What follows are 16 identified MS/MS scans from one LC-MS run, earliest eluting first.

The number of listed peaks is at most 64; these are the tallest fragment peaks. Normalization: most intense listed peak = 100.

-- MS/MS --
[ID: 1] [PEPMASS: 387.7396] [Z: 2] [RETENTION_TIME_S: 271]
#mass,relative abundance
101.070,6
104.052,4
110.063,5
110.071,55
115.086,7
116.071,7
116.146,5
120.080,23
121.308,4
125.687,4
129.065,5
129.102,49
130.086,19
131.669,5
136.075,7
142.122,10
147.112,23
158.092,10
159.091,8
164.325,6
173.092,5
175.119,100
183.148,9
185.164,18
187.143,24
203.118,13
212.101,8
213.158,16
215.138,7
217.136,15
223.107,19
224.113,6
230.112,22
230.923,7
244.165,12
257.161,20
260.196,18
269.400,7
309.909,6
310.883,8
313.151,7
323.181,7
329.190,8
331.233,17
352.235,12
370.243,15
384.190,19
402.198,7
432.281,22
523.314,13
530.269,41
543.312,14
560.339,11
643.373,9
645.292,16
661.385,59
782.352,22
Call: ITQTALK (confidence 99%)
Elemental formula: C34H63N9O11
Precursor mass error: -0.1 ppm
Marked peaks:
m/z 661.385: y6
m/z 129.102: y1-H2O
m/z 187.143: a2
m/z 147.112: y1
m/z 432.281: y4
m/z 130.086: y1-NH3
m/z 260.196: y2
m/z 331.233: y3
m/z 543.312: y5-NH3
m/z 560.339: y5
m/z 643.373: y6-H2O
m/z 402.198: internal TQTA
m/z 215.138: b2
m/z 101.070: Q immonium

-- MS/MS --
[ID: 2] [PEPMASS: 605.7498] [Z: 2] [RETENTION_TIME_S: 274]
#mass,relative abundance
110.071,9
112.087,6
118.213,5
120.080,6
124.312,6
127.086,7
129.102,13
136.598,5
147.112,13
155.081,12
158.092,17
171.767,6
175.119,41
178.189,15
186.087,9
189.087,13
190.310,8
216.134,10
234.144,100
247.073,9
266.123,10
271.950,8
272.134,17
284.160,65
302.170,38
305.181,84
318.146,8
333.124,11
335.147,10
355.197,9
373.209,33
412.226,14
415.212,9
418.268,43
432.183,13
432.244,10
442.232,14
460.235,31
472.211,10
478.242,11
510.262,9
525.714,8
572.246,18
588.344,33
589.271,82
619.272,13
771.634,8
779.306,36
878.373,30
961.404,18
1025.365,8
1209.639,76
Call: NAM(+15.99)VC(+57.02)FHC(+57.02)R (confidence 99%)
Elemental formula: C48H75N17O14S3
Precursor mass error: +0.7 ppm
Marked peaks:
m/z 175.119: y1
m/z 779.306: y5
m/z 878.373: y6
m/z 961.404: y7-CH4SO
m/z 158.092: a2
m/z 619.272: y4
m/z 432.183: b4
m/z 333.124: b3
m/z 472.211: y3
m/z 335.147: y2
m/z 186.087: b2
m/z 110.071: H immonium
m/z 112.087: R-NH3 immonium
m/z 120.080: F immonium

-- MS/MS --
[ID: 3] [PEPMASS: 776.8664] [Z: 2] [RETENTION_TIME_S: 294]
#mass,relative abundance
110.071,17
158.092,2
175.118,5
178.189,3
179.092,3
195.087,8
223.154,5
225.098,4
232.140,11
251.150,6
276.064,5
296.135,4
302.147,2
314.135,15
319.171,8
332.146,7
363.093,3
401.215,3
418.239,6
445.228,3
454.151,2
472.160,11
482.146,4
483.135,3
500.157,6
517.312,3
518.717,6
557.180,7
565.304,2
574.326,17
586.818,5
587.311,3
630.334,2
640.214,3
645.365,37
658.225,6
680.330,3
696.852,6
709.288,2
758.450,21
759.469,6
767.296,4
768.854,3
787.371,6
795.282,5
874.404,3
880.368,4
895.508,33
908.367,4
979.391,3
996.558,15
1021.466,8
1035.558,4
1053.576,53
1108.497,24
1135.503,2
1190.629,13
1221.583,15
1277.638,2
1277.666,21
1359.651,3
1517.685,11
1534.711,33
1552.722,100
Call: C(+57.02)DSHGTHLAGVVSGR (confidence 99%)
Elemental formula: C62H101N23O22S
Precursor mass error: -1.9 ppm
Marked peaks:
m/z 1552.722: parent
m/z 1053.576: y11
m/z 645.365: y7
m/z 895.508: y9
m/z 1277.666: y13
m/z 758.450: y8
m/z 574.326: y6
m/z 110.071: H immonium
m/z 996.558: y10
m/z 1190.629: y12
m/z 472.160: a4
m/z 232.140: y2
m/z 195.087: internal HG
m/z 319.171: y3
m/z 557.180: b5
m/z 518.717: b10 2+
m/z 418.239: y4
m/z 658.225: b6
m/z 500.157: b4
m/z 251.150: internal HL
m/z 696.852: y14 2+
m/z 175.118: y1
m/z 223.154: internal HL-CO
m/z 795.282: b7
m/z 586.818: y12-H2O 2+
m/z 276.064: b2
m/z 296.135: internal HGT
m/z 908.367: b8
m/z 482.146: b4-H2O
m/z 225.098: internal SH
m/z 1035.558: y11-H2O
m/z 880.368: a8
m/z 363.093: b3
m/z 640.214: b6-H2O
m/z 517.312: y5
m/z 401.215: y4-NH3
m/z 979.391: b9
m/z 587.311: y12-NH3 2+
m/z 158.092: y1-NH3
m/z 1135.503: b11
m/z 302.147: y3-NH3
m/z 630.334: y13-H2O 2+

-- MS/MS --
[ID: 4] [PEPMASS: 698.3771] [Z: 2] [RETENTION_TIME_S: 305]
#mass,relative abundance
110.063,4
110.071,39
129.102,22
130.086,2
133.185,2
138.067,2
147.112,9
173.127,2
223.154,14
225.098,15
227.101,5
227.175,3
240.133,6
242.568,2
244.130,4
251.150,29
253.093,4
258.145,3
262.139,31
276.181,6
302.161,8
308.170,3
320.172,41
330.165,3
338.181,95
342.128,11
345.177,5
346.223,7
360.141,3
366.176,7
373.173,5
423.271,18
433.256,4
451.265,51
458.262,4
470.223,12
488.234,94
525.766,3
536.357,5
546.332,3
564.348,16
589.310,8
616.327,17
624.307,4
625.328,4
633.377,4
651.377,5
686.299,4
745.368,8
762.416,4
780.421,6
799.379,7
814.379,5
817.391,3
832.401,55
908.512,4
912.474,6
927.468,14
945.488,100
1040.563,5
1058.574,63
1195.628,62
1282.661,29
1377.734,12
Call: LSHLLSEKPEDK (confidence 99%)
Elemental formula: C61H102N16O21
Precursor mass error: -0.6 ppm
Marked peaks:
m/z 945.488: y8
m/z 338.181: b3
m/z 488.234: y4
m/z 1058.574: y9
m/z 1195.628: y10
m/z 832.401: y7
m/z 451.265: b4
m/z 320.172: b3-H2O
m/z 110.071: H immonium
m/z 262.139: y2
m/z 251.150: internal HL
m/z 1282.661: y11
m/z 129.102: y1-H2O
m/z 423.271: a4
m/z 616.327: y5
m/z 564.348: b5
m/z 225.098: internal SH
m/z 223.154: internal HL-CO
m/z 927.468: y8-H2O
m/z 470.223: y4-H2O
m/z 342.128: internal PED
m/z 147.112: y1
m/z 589.310: y10-H2O 2+
m/z 745.368: y6
m/z 240.133: internal EK-H2O
m/z 780.421: b7
m/z 651.377: b6
m/z 345.177: internal SEK
m/z 227.101: internal PE
m/z 373.173: y3-H2O
m/z 536.357: a5
m/z 1040.563: y9-H2O
m/z 244.130: y2-H2O
m/z 433.256: b4-H2O
m/z 458.262: internal LSEK
m/z 908.512: b8
m/z 625.328: b11 2+
m/z 762.416: b7-H2O
m/z 546.332: b5-H2O
m/z 330.165: internal LSE
m/z 227.175: internal LL
m/z 258.145: internal EK
m/z 130.086: y1-NH3
m/z 173.127: a2

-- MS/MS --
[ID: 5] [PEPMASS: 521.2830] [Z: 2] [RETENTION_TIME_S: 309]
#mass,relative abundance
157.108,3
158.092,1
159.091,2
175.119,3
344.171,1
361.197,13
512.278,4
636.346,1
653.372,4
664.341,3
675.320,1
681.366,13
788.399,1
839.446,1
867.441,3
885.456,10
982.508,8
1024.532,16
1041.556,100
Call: RPLQGEWR (confidence 99%)
Elemental formula: C46H72N16O12
Precursor mass error: -0.1 ppm
Marked peaks:
m/z 1041.556: parent
m/z 361.197: y2
m/z 681.366: b6
m/z 885.456: y7
m/z 512.278: parent-H2O 2+
m/z 653.372: a6
m/z 175.119: y1
m/z 867.441: b7
m/z 664.341: b6-NH3
m/z 157.108: y1-H2O
m/z 159.091: W immonium
m/z 344.171: y2-NH3
m/z 788.399: y6
m/z 675.320: y5
m/z 158.092: y1-NH3
m/z 839.446: a7

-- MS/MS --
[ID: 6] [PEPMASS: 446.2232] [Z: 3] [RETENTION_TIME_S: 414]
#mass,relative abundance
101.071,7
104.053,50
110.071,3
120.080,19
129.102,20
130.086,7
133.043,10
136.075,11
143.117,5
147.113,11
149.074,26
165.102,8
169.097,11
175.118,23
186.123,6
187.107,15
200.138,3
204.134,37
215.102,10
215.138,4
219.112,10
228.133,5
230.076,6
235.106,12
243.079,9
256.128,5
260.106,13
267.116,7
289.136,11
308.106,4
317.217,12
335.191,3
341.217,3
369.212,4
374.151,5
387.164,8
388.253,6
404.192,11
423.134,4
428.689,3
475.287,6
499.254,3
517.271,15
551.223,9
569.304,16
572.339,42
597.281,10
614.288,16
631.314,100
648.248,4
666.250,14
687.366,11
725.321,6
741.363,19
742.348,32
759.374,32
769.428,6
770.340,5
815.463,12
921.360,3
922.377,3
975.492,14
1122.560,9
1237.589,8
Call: VDFC(+57.02)KDPSAIGK (confidence 99%)
Elemental formula: C58H93N15O19S
Precursor mass error: -1.1 ppm
Marked peaks:
m/z 572.339: y6
m/z 204.134: y2
m/z 129.102: y1-H2O
m/z 120.080: F immonium
m/z 187.107: a2
m/z 975.492: y9
m/z 317.217: y3
m/z 815.463: y8
m/z 147.113: y1
m/z 687.366: y7
m/z 133.043: C(cam) immonium
m/z 215.102: b2
m/z 1122.560: y10
m/z 1237.589: y11
m/z 130.086: y1-NH3
m/z 388.253: y4
m/z 186.123: y2-H2O
m/z 475.287: y5
m/z 256.128: internal PSA
m/z 369.212: internal PSAI
m/z 423.134: internal DFC(+57.02)

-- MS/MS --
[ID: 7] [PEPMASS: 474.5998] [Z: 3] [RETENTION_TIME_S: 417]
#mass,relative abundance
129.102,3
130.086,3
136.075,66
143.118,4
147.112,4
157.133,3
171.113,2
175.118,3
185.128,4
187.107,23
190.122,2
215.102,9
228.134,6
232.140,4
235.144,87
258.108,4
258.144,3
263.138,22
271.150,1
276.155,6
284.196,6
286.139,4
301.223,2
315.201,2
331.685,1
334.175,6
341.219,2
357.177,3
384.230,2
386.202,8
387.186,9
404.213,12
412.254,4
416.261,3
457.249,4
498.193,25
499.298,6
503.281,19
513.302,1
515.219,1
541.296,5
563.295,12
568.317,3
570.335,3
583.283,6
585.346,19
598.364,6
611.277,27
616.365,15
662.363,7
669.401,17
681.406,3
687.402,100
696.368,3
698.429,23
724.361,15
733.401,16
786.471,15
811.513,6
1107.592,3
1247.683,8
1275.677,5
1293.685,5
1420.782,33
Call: (-17.03)-QRDDILINRPAK (confidence 98%)
Elemental formula: C61H104N20O19
Precursor mass error: -0.8 ppm
Marked peaks:
m/z 611.277: b5
m/z 498.193: b4
m/z 698.429: y6
m/z 585.346: y5
m/z 724.361: b6
m/z 1247.683: a11
m/z 583.283: a5
m/z 811.513: y7
m/z 1275.677: b11
m/z 147.112: y1
m/z 568.317: y5-NH3
m/z 696.368: a6
m/z 681.406: y6-NH3
m/z 1107.592: b9
m/z 130.086: y1-NH3
m/z 129.102: y1-H2O
m/z 315.201: y3

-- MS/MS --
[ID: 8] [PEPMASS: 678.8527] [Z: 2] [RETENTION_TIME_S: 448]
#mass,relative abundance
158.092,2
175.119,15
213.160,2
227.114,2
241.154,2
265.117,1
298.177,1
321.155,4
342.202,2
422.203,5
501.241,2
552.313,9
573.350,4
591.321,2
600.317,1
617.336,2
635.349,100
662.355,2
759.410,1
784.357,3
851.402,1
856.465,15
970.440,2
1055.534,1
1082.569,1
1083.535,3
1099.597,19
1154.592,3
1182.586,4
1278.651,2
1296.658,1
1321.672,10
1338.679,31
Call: QESRPGEWLVR (confidence 99%)
Elemental formula: C59H93N19O18
Precursor mass error: -2.8 ppm
Marked peaks:
m/z 1099.597: y9
m/z 856.465: y7
m/z 175.119: y1
m/z 573.350: y4
m/z 1182.586: b10
m/z 784.357: b7
m/z 1154.592: a10
m/z 970.440: b8
m/z 158.092: y1-NH3
m/z 501.241: b4
m/z 1082.569: y9-NH3
m/z 759.410: y6

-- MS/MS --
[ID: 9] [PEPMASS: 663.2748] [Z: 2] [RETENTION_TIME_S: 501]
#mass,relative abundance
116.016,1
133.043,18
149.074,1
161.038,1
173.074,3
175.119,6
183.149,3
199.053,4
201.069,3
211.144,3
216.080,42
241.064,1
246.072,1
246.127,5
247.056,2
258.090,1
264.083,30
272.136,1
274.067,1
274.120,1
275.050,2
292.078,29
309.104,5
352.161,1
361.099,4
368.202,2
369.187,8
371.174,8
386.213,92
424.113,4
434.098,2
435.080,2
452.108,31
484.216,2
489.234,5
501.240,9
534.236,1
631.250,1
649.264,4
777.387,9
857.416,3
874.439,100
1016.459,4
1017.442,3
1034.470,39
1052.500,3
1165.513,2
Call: C(+57.02)MC(+57.02)PLYDPNR (confidence 99%)
Elemental formula: C54H84N16O17S3
Precursor mass error: -0.9 ppm
Marked peaks:
m/z 874.439: y7
m/z 386.213: y3
m/z 1034.470: y8
m/z 452.108: b3
m/z 264.083: a2
m/z 292.078: b2
m/z 133.043: a1
m/z 777.387: y6
m/z 501.240: y4
m/z 369.187: y3-NH3
m/z 371.174: internal C(+57.02)PL
m/z 175.119: y1
m/z 489.234: internal PLYD
m/z 1016.459: y8-H2O
m/z 424.113: a3
m/z 857.416: y7-NH3
m/z 183.149: internal PL-CO
m/z 211.144: internal PL
m/z 1017.442: y8-NH3
m/z 368.202: y3-H2O
m/z 1165.513: y9
m/z 484.216: y4-NH3
m/z 434.098: b3-H2O
m/z 258.090: internal C(+57.02)P
m/z 534.236: internal C(+57.02)PLY
m/z 274.067: b2-H2O
m/z 272.136: y2-NH3

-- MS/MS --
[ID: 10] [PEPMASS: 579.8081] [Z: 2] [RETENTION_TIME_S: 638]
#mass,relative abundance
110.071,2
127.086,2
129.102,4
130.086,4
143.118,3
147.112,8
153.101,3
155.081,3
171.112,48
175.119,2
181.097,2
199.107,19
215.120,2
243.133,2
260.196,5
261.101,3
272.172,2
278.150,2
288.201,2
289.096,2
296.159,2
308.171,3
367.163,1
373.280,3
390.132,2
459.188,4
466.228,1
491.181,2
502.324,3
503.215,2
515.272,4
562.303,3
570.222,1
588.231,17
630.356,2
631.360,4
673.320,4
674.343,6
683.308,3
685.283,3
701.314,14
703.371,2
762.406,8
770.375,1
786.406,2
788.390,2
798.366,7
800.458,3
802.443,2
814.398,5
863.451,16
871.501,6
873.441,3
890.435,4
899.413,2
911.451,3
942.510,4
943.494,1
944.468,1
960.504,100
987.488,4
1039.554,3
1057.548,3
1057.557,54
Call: TPPTMEEILK (confidence 99%)
Elemental formula: C51H87N11O17S
Precursor mass error: +1.2 ppm
Marked peaks:
m/z 960.504: y8
m/z 1057.557: y9
m/z 171.112: a2
m/z 199.107: b2
m/z 588.231: internal PTMEE
m/z 863.451: y7
m/z 701.314: internal PTMEEI
m/z 762.406: y6
m/z 147.112: y1
m/z 260.196: y2
m/z 129.102: y1-H2O
m/z 459.188: internal PTME
m/z 130.086: y1-NH3
m/z 631.360: y5
m/z 502.324: y4
m/z 685.283: internal PPTMEE
m/z 373.280: y3
m/z 1039.554: y9-H2O
m/z 390.132: internal MEE
m/z 181.097: b2-H2O
m/z 278.150: b3-H2O
m/z 899.413: b8
m/z 503.215: internal MEEI
m/z 296.159: b3
m/z 243.133: internal EI
m/z 491.181: internal TMEE

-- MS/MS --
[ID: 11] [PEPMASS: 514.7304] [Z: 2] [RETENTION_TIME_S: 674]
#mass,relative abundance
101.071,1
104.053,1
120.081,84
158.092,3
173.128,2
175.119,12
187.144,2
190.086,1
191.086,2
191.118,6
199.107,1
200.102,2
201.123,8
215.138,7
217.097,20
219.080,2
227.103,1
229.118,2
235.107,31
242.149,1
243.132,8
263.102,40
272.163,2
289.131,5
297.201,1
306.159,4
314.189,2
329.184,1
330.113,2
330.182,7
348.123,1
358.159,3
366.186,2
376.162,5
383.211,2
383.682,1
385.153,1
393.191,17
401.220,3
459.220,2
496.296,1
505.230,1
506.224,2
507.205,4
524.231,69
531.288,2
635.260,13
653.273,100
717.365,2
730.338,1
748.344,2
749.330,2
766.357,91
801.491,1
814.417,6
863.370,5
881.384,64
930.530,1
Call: FDIEMSMR (confidence 99%)
Elemental formula: C43H69N11O14S2
Precursor mass error: -0.4 ppm
Marked peaks:
m/z 653.273: y5
m/z 766.357: y6
m/z 120.081: F immonium
m/z 524.231: y4
m/z 881.384: y7
m/z 263.102: b2
m/z 235.107: a2
m/z 393.191: y3
m/z 635.260: y5-H2O
m/z 175.119: y1
m/z 243.132: internal IE
m/z 201.123: internal DI-CO
m/z 215.138: internal IE-CO
m/z 376.162: y3-NH3
m/z 863.370: y7-H2O
m/z 289.131: y2-NH3
m/z 507.205: y4-NH3
m/z 306.159: y2
m/z 358.159: internal DIE
m/z 158.092: y1-NH3
m/z 219.080: internal MS
m/z 191.086: internal MS-CO
m/z 330.113: internal EMS-H2O
m/z 229.118: internal DI
m/z 748.344: y6-H2O
m/z 506.224: y4-H2O
m/z 749.330: y6-NH3
m/z 104.053: M immonium
m/z 348.123: internal EMS
m/z 383.682: y6 2+
m/z 505.230: b4

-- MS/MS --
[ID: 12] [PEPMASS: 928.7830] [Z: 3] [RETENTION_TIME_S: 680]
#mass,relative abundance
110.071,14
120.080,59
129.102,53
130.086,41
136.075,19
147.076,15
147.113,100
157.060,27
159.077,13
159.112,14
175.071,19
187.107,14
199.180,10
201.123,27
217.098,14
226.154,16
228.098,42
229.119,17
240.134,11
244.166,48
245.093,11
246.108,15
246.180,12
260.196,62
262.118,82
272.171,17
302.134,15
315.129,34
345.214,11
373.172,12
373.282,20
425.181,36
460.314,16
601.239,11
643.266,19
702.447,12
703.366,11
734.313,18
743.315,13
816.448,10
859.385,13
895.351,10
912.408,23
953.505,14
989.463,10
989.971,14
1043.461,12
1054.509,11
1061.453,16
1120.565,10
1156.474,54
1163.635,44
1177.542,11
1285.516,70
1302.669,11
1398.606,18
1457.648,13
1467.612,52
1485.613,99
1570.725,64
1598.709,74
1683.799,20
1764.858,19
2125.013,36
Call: SSASVDLFVDSSDSHSPLHLTEQTPK (confidence 90%)
Elemental formula: C119H186N32O45
Precursor mass error: +0.8 ppm
Marked peaks:
m/z 147.113: y1
m/z 120.080: F immonium
m/z 129.102: y1-H2O
m/z 244.166: y2
m/z 1163.635: y10
m/z 228.098: b3-H2O
m/z 130.086: y1-NH3
m/z 2125.013: y19
m/z 315.129: b4-H2O
m/z 157.060: b2-H2O
m/z 175.071: b2
m/z 226.154: y2-H2O
m/z 246.108: b3
m/z 147.076: a2
m/z 302.134: internal SVD
m/z 989.971: y18 2+ iso1
m/z 953.505: y8
m/z 110.071: H immonium
m/z 373.172: internal ASVD
m/z 1177.542: b12-H2O
m/z 345.214: y3
m/z 1054.509: y19-NH3 2+
m/z 703.366: y6
m/z 989.463: y18 2+
m/z 816.448: y7

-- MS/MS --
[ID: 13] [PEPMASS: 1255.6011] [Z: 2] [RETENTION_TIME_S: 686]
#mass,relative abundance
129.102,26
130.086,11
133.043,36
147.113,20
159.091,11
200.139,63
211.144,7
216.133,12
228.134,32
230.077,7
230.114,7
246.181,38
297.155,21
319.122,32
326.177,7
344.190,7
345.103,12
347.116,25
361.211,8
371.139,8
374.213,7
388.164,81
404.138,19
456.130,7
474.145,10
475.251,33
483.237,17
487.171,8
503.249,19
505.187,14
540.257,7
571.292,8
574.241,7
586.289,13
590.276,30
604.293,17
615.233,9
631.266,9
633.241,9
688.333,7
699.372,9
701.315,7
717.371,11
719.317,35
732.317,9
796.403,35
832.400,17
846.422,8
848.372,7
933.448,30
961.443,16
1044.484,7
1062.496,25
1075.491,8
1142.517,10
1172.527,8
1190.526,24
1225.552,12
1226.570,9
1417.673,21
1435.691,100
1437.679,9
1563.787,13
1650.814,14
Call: NIC(+57.02)WGTQSKPLYETIEDNDVK (confidence 99%)
Elemental formula: C109H168N28O38S
Precursor mass error: +3.2 ppm
Marked peaks:
m/z 1435.691: y12
m/z 388.164: b3
m/z 200.139: a2
m/z 246.181: y2
m/z 133.043: C(cam) immonium
m/z 719.317: y6
m/z 475.251: y4
m/z 319.122: internal C(+57.02)W-CO
m/z 228.134: b2
m/z 933.448: y8
m/z 590.276: y5
m/z 129.102: y1-H2O
m/z 347.116: internal C(+57.02)W
m/z 1062.496: y9
m/z 1417.673: y12-H2O
m/z 147.113: y1
m/z 404.138: internal C(+57.02)WG
m/z 503.249: internal PLYE
m/z 832.400: y7
m/z 604.293: internal PLYET
m/z 1650.814: y14
m/z 505.187: internal C(+57.02)WGT
m/z 1563.787: y13
m/z 1225.552: y10
m/z 216.133: internal SK
m/z 345.103: internal DND
m/z 159.091: W immonium
m/z 130.086: y1-NH3
m/z 474.145: internal EDND
m/z 732.317: b6
m/z 631.266: b5
m/z 1075.491: b9
m/z 371.139: b3-NH3
m/z 361.211: y3
m/z 1044.484: y9-H2O
m/z 230.114: internal TQ
m/z 344.190: internal QSK
m/z 574.241: b4
m/z 211.144: internal PL
m/z 230.077: internal DN
m/z 701.315: y6-H2O

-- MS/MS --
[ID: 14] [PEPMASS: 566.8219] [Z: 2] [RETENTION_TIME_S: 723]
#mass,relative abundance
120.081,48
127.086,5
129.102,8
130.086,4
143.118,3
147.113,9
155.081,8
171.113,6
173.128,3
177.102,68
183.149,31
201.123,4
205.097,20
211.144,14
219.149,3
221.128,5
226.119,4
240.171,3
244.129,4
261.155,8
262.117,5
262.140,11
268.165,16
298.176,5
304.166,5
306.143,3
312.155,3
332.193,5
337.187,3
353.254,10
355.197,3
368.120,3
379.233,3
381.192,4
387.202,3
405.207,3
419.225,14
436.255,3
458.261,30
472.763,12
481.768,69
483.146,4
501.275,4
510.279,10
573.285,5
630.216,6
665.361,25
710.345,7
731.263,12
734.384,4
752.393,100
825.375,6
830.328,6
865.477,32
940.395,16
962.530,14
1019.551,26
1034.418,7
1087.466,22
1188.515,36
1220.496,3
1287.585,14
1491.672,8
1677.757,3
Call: LGPLSVFSANK (confidence 99%)
Elemental formula: C52H85N13O15
Precursor mass error: +0.4 ppm
Marked peaks:
m/z 752.393: y7
m/z 481.768: y9 2+
m/z 120.081: F immonium
m/z 865.477: y8
m/z 183.149: internal PL-CO
m/z 1019.551: y10
m/z 665.361: y6
m/z 268.165: b3
m/z 211.144: internal PL
m/z 962.530: y9
m/z 419.225: y4
m/z 472.763: y9-H2O 2+
m/z 510.279: y10 2+
m/z 147.113: y1
m/z 129.102: y1-H2O
m/z 155.081: internal GP
m/z 261.155: y2
m/z 171.113: b2
m/z 298.176: internal PLS
m/z 332.193: y3
m/z 127.086: internal GP-CO
m/z 130.086: y1-NH3
m/z 201.123: internal LS
m/z 501.275: y10-H2O 2+
m/z 244.129: y2-NH3
m/z 734.384: y7-H2O
m/z 240.171: a3
m/z 306.143: internal FSA
m/z 143.118: a2
m/z 173.128: internal LS-CO
m/z 355.197: internal GPLS

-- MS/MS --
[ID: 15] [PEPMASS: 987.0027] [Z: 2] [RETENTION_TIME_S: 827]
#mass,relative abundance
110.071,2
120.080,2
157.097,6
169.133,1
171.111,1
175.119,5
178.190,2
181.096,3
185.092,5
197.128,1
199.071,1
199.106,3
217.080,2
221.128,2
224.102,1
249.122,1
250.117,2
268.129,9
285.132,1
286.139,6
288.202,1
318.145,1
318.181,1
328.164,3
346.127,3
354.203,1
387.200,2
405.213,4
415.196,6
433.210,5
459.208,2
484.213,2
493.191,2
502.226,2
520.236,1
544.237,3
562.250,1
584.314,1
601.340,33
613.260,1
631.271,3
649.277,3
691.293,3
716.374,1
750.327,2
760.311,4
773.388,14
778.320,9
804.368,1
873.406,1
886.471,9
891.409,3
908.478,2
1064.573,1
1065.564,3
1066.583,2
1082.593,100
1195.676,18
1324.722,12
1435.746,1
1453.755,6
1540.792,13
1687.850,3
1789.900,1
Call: SPTFSEELPVLGDGQQLR (confidence 99%)
Elemental formula: C86H137N23O30
Precursor mass error: +0.3 ppm
Marked peaks:
m/z 1082.593: y10
m/z 601.340: y5
m/z 1195.676: y11
m/z 773.388: y7
m/z 1540.792: y14
m/z 1324.722: y12
m/z 778.320: b7
m/z 268.129: b3-H2O
m/z 886.471: y8
m/z 1453.755: y13
m/z 415.196: b4-H2O
m/z 286.139: b3
m/z 157.097: a2
m/z 433.210: b4
m/z 185.092: b2
m/z 175.119: y1
m/z 760.311: b7-H2O
m/z 405.213: a4
m/z 1065.564: y10-NH3
m/z 631.271: b6-H2O
m/z 691.293: internal PTFSEE
m/z 1687.850: y15
m/z 199.106: internal PT
m/z 649.277: b6
m/z 891.409: b8
m/z 181.096: internal PT-H2O
m/z 502.226: b5-H2O
m/z 217.080: internal SE
m/z 120.080: F immonium
m/z 493.191: internal FSEE
m/z 459.208: internal SEEL
m/z 750.327: a7
m/z 221.128: internal TF-CO
m/z 197.128: internal PV
m/z 171.111: internal LG
m/z 288.202: y2
m/z 716.374: y6
m/z 169.133: internal PV-CO
m/z 520.236: b5
m/z 584.314: y5-NH3
m/z 249.122: internal TF
m/z 562.250: internal PTFSE
m/z 1064.573: y10-H2O
m/z 1435.746: y13-H2O
m/z 199.071: internal SE-H2O

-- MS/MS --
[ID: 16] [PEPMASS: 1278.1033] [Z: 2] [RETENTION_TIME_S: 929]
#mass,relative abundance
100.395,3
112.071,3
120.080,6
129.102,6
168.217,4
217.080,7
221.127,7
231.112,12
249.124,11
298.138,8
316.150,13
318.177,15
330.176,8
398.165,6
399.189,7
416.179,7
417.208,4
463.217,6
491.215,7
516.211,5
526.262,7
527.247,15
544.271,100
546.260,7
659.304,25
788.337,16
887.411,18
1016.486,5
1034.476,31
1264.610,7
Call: FTVDTISAGQGDVMVFVEDPEGNK (confidence 90%)
Elemental formula: C111H171N27O40S
Precursor mass error: +0.9 ppm
Marked peaks:
m/z 544.271: y5
m/z 1034.476: y9
m/z 659.304: y6
m/z 887.411: y8
m/z 788.337: y7
m/z 318.177: y3
m/z 527.247: y5-NH3
m/z 316.150: internal TVD
m/z 231.112: b2-H2O
m/z 249.124: b2
m/z 298.138: internal TVD-H2O
m/z 330.176: b3-H2O
m/z 217.080: internal DT
m/z 221.127: a2
m/z 1264.610: y11
m/z 526.262: y5-H2O
m/z 491.215: internal FVED
m/z 546.260: b5-H2O
m/z 120.080: F immonium
m/z 398.165: internal PEGN
m/z 129.102: y1-H2O
m/z 463.217: b4
m/z 1016.486: y9-H2O

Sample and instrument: Digest: trypsin. The spectra were recorded on Orbitrap Fusion Lumos.